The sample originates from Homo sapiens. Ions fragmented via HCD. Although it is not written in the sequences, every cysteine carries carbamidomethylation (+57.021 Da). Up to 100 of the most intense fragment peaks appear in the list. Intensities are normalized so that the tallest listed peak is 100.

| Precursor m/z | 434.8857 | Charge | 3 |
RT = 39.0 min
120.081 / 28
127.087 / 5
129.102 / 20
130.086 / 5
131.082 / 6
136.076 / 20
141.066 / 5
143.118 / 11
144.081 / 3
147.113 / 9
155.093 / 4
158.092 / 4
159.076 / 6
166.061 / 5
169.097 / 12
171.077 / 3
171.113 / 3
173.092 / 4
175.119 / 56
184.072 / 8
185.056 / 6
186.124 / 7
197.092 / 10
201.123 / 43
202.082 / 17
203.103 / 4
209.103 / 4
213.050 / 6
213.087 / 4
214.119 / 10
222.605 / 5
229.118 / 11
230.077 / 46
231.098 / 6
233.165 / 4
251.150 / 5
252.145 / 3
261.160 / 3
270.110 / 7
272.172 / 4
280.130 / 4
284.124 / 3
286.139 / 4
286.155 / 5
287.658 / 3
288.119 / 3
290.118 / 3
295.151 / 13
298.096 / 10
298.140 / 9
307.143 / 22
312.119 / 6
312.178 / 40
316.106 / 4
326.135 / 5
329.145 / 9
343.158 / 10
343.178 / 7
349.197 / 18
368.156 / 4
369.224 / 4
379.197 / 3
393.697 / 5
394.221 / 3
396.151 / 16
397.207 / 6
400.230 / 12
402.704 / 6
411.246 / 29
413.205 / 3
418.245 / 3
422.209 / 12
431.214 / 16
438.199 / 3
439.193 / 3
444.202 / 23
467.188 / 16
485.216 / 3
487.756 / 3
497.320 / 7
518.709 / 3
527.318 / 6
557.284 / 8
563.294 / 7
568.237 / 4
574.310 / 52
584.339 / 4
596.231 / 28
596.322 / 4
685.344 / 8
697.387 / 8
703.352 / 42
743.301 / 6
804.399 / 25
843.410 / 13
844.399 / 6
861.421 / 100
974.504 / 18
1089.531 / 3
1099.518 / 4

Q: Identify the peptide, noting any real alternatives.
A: VNDLGTEYVHR
Confidence in the match: secure, 99%
Alternative assignments: none close

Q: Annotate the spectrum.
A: GT-CO internal 131.082; imm. Y 136.076; GT-H2O internal 141.066; LG-CO internal 143.118; y1-NH3 158.092; GT internal 159.076; LG internal 171.113; y1 175.119; a2 186.124; b2-NH3 197.092; DL-CO internal 201.123; ND-CO internal 202.082; TE-CO internal 203.103; TE-H2O internal 213.087; b2 214.119; DL internal 229.118; ND internal 230.077; TE internal 231.098; GTE-H2O internal 270.110; DLG internal 286.139; y4(2+) 287.658; GTE internal 288.119; y2-NH3 295.151; b3-NH3 312.119; y2 312.178; b3 329.145; NDL internal 343.158; y5-H2O(2+) 343.178; y6-H2O(2+) 393.697; y3-NH3 394.221; y6(2+) 402.704; y3 411.246; y7-H2O(2+) 422.209; y7(2+) 431.214; y8(2+) 487.756; y4-NH3 557.284; y4 574.310; y5-H2O 685.344; y5 703.352; y6 804.399; y7-H2O 843.410; y7-NH3 844.399; y7 861.421; y8 974.504; y9 1089.531

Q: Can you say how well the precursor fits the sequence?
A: Compared with the calculated m/z (434.8861), the error amounts to -0.9 ppm.

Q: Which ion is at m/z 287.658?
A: The peak at m/z 287.658 comes from y4(2+), that is, the last 4 residues (YVHR), charge 2+.